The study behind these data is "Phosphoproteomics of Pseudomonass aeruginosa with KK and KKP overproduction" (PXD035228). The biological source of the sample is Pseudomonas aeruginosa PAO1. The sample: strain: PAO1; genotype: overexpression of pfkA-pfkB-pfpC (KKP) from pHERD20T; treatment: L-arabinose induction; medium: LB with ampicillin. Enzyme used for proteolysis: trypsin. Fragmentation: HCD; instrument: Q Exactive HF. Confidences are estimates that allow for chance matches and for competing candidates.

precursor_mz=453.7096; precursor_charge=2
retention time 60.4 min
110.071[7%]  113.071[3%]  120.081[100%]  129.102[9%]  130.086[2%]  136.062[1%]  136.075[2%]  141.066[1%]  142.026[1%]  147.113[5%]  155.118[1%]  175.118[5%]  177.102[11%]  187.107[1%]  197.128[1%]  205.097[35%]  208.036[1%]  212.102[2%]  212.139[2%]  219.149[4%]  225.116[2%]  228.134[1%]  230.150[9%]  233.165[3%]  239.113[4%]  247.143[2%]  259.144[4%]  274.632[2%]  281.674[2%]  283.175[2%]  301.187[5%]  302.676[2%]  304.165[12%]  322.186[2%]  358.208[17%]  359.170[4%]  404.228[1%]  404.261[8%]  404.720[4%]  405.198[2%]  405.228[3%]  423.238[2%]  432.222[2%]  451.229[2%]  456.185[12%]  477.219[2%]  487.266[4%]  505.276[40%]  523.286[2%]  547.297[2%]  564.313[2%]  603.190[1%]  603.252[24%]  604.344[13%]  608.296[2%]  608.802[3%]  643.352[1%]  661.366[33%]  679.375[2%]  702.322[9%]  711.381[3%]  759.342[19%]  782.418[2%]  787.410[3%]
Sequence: FGVFGAT(+79.97)K
Confidence: 0.99
Not ruled out: none found
Monoisotopic mass: 905.4048 Da | Precursor error: -0.2 ppm | Explained intensity: 78% | Backbone bonds with an ion: 5 of 7 | Source protein: Large ribosomal subunit protein bL31 (rpmE, Q9HUD0) | Position in protein: 64-71 | Species: Pseudomonas aeruginosa | Order taken from the database: G5-T7
Matched peaks:
110.071[7%](none)  113.071[3%](none)  120.081[100%](imm. F)  129.102[9%](y1-H2O)  130.086[2%](y1-NH3)  136.062[1%](none)  136.075[2%](none)  141.066[1%](none)  142.026[1%](none)  147.113[5%](y1)  155.118[1%](none)  175.118[5%](none)  177.102[11%](a2)  187.107[1%](none)  197.128[1%](none)  205.097[35%](b2)  208.036[1%](none)  212.102[2%](none)  212.139[2%](none)  219.149[4%](internal-VF-CO)  225.116[2%](none)  228.134[1%](none)  230.150[9%](y2-H3PO4)  233.165[3%](none)  239.113[4%](none)  247.143[2%](internal-VF)  259.144[4%](none)  274.632[2%](none)  281.674[2%](none)  283.175[2%](none)  301.187[5%](y3-H3PO4)  302.676[2%](y6-H3PO4++)  304.165[12%](b3)  322.186[2%](none)  358.208[17%](y4-H3PO4)  359.170[4%](none)  404.228[1%](none)  404.261[8%](none)  404.720[4%](precursor-H3PO4++)  405.198[2%](none)  405.228[3%](none)  423.238[2%](a4)  432.222[2%](none)  451.229[2%](b4)  456.185[12%](y4)  477.219[2%](none)  487.266[4%](none)  505.276[40%](y5-H3PO4)  523.286[2%](none)  547.297[2%](none)  564.313[2%](none)  603.190[1%](none)  603.252[24%](y5)  604.344[13%](y6-H3PO4)  608.296[2%](none)  608.802[3%](none)  643.352[1%](none)  661.366[33%](y7-H3PO4)  679.375[2%](none)  702.322[9%](y6)  711.381[3%](none)  759.342[19%](y7)  782.418[2%](none)  787.410[3%](none)